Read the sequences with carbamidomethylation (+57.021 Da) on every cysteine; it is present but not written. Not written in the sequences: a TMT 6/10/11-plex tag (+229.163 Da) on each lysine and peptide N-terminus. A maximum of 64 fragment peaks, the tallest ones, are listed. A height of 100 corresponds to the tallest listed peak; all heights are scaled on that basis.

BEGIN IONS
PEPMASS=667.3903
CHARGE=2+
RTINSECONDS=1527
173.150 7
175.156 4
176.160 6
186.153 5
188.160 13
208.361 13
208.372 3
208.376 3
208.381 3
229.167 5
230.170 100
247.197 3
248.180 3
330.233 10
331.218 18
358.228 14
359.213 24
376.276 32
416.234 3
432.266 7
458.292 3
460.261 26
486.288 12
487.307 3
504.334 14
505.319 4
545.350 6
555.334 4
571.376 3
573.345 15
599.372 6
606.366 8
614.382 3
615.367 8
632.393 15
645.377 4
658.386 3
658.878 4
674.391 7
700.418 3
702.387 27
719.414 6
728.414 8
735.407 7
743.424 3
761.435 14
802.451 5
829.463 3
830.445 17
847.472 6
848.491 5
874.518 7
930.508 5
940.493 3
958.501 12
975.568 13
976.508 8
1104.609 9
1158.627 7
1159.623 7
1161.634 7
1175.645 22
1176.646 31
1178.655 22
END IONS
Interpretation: ETLEQQK 99%
PTMs: only the fixed ones
Precursor error: +0.4 ppm
Matched intensity: 58%
Cleavages seen: 6 of 6
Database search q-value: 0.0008
Order taken from the database: none
Fragment annotation:
tag ion	230.170
y1	376.276
b4	702.387
b2	460.261
b1	359.213
a1	331.218
b5	830.445
b3	573.345
y3	632.393
y2	504.334
y4	761.435
y6	975.568
b6	958.501
y3-NH3	615.367
a2	432.266
y5	874.518
a4	674.391
a3	545.350
a5	802.451
a6	930.508
b3-H2O	555.334
p-NH3++	658.878
y4-H2O	743.424
y3-H2O	614.382
y2-NH3	487.307
b6-H2O	940.493
p-H2O++	658.386

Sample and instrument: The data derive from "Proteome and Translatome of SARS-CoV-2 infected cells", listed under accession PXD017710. Sampled organism(s): Homo sapiens. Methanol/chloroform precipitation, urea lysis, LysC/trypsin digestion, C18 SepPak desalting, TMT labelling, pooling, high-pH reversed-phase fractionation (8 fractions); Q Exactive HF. Experimental condition: run type: fraction series; material: cells; fraction: 2. Protein cleavage by trypsin. Instrument and fragmentation method: Q Exactive HF, HCD.